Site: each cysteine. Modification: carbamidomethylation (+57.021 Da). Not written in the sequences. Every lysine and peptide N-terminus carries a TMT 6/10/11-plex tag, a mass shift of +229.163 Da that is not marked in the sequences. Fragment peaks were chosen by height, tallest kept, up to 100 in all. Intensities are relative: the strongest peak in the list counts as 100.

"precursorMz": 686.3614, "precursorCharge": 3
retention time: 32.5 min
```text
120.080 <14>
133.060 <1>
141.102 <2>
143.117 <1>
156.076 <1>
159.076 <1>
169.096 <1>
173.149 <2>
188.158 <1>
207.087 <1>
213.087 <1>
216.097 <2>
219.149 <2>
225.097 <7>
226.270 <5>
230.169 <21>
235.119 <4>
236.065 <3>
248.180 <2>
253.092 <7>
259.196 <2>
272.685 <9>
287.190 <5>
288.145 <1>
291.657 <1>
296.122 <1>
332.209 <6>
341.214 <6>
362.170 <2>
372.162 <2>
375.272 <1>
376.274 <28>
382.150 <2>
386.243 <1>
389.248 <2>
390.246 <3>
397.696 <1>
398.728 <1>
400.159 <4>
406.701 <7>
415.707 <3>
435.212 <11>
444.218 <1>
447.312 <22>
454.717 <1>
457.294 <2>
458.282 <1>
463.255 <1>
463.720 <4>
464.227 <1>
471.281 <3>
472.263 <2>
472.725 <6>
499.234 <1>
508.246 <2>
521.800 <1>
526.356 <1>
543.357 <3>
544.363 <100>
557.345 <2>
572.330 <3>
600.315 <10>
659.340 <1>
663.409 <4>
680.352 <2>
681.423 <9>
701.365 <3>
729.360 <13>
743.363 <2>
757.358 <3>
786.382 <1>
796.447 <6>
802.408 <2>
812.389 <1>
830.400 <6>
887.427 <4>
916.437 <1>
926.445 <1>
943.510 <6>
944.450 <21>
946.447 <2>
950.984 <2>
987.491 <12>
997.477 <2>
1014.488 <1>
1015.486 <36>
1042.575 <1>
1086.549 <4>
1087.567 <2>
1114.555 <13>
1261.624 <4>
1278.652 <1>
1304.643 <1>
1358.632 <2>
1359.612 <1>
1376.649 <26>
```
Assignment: GPSEETGGAVFDHPAK, near certain, 99%
PTMs: only the fixed ones
Molecular formula: C85[13C]8H143N21[15N]2O29
Calculated monoisotopic mass: 2056.0631 Da
Error: -0.4 ppm
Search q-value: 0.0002
Source protein: Cyclin-T1 (CCNT1, O60563)
Organism: Homo sapiens
Residues the ladder does not order: P2-E4
Peak identities: 376.27 -> y1, 447.31 -> y2, 544.36 -> y3, 272.69 -> y3^2+, 681.42 -> y4, 341.21 -> y4^2+, 796.45 -> y5, 398.73 -> y5^2+, 943.51 -> y6, 472.26 -> y6^2+, 521.80 -> y7^2+, 287.19 -> b1, 600.32 -> b4, 729.36 -> b5, 830.40 -> b6, 887.43 -> b7, 944.45 -> b8, 1015.49 -> b9, 1114.56 -> b10, 1261.62 -> b11, 1376.65 -> b12, 757.36 -> b13^2+, 526.36 -> y3-H2O, 663.41 -> y4-H2O, 463.26 -> y6-H2O^2+, 812.39 -> b6-H2O, 926.45 -> b8-H2O, 997.48 -> b9-H2O, 1358.63 -> b12-H2O, 259.20 -> a1, 701.37 -> a5, 802.41 -> a6, 987.49 -> a9, 680.35 -> parent-H2O^3+, 141.10 -> PA-CO internal, 159.08 -> TG internal, 169.10 -> PA internal, 216.10 -> TGG internal, 225.10 -> DH-CO internal, 235.12 -> HP internal, 253.09 -> DH internal, 362.17 -> VFD internal, 400.16 -> FDH internal, 120.08 -> immonium F, 230.17 -> whole tag

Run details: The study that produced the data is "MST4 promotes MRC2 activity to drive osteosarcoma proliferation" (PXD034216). Sample origin: Homo sapiens. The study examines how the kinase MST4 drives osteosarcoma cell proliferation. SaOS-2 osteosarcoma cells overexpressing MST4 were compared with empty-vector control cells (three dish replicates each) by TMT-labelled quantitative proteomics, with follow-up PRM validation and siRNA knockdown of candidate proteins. Recorded for this sample: strain: SaOS-2; material: osteosarcoma cells; tmt mix: MST4 overexpression and empty vector control, three replicates each. The protein sample was treated with trypsin for digestion. Instrument used: Orbitrap Fusion. Fragmentation used: HCD.